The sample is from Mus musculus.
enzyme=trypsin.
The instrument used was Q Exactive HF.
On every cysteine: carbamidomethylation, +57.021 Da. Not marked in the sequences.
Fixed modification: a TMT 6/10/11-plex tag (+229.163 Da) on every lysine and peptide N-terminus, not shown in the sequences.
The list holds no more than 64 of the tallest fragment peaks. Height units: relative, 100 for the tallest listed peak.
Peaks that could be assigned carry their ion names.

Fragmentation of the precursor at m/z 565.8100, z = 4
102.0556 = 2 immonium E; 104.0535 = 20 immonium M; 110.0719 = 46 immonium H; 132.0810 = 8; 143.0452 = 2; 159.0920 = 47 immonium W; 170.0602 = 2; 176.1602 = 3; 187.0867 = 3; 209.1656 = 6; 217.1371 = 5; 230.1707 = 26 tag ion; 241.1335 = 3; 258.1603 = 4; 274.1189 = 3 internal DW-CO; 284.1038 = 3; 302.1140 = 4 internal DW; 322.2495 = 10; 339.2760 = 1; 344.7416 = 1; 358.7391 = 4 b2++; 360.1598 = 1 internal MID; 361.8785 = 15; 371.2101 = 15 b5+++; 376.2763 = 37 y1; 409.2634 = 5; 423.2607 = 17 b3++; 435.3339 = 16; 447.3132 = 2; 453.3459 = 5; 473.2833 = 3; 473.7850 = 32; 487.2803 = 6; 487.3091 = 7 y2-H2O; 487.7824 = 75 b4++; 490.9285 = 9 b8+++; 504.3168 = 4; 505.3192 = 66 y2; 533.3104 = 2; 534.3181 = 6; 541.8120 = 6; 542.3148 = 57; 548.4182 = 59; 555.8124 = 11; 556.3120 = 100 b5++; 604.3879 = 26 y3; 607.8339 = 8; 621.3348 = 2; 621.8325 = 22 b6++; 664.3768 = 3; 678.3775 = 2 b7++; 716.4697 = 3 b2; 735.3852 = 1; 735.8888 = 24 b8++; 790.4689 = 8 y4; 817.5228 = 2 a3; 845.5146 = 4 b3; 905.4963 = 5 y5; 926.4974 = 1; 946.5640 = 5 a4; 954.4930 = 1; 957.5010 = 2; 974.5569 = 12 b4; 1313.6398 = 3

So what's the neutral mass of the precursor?
2259.211 Da; that is (m/z − 1.00728) times 4.

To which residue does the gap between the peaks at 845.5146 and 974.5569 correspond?
The difference is 129.0423, which corresponds to glutamate (E), residue mass 129.0426.

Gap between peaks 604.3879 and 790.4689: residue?
Peak-to-peak difference 186.0810; matches tryptophan (W), residue mass 186.0793.

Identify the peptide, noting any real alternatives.
* KEEEHMIDWVEK (90%)

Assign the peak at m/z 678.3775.
Peak at m/z 678.3775, assigned b7++: the first 7 residues (KEEEHMI), charge 2+.

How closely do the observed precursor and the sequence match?
Using the theoretical m/z of 565.8117, one obtains an error of -3.0 ppm.

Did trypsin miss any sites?
Yes, 1; the enzyme did not cut after K1.